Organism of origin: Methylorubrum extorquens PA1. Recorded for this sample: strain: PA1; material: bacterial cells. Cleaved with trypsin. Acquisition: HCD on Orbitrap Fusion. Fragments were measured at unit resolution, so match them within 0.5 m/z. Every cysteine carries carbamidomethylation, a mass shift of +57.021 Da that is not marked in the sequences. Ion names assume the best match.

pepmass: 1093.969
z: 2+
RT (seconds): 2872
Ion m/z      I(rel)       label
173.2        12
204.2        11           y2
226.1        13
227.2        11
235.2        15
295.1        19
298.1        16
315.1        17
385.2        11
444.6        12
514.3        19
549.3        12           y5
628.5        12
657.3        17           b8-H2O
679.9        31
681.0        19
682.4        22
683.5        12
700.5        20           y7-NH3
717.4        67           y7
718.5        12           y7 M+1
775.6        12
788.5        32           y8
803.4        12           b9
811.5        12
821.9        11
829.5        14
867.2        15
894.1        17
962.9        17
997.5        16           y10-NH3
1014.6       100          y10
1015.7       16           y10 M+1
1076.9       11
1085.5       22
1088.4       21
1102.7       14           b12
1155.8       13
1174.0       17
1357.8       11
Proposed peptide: EN(deam)GSAGASQVEAAPEAPASEENA (85%); ENGSAGASQ(deam)VEAAPEAPASEENA (5%)
Localization is not certain.
Share of listed intensity explained: 43%
Backbone bonds with an ion: 7 of 22